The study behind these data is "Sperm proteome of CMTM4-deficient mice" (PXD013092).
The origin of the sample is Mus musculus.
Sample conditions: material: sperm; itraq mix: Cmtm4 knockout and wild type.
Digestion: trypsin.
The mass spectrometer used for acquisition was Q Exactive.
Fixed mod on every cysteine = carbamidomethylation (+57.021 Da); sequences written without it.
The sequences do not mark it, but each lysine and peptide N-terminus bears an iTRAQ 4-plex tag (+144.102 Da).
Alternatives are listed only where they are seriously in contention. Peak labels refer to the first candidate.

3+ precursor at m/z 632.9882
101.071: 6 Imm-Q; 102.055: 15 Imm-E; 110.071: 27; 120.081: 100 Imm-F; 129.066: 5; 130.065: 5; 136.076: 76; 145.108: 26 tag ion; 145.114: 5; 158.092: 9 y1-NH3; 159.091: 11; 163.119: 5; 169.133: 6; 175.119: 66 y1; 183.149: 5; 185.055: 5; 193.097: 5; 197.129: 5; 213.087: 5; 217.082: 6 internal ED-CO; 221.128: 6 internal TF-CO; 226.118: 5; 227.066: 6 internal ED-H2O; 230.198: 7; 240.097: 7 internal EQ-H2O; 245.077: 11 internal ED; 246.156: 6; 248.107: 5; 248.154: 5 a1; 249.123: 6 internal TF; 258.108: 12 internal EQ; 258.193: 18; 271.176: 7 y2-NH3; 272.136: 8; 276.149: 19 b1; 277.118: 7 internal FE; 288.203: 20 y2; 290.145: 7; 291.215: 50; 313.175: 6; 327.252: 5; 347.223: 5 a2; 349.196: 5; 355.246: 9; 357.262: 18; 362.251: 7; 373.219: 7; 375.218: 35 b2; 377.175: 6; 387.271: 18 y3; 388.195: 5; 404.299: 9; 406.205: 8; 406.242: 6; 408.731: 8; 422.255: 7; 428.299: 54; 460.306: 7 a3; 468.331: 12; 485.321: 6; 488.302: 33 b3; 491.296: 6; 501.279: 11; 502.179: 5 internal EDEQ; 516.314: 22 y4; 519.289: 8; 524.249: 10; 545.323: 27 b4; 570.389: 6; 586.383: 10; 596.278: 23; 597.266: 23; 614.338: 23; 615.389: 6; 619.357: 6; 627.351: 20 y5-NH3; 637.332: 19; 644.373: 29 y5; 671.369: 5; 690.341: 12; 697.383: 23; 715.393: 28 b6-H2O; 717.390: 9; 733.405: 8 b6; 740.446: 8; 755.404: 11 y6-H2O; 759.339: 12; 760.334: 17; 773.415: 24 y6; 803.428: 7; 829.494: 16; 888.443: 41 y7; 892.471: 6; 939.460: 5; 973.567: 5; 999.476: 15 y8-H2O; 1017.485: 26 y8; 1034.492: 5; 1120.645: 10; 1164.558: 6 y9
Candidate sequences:
- MVLGSTFEDEQEVIR: 0.99
Modified residues: only the fixed ones
Formula: C79[13C]3H133N20[15N]O28S
Monoisotopic mass: 1895.9421 Da
Matched intensity: 48%
Precursor neutral mass: 1895.943 Da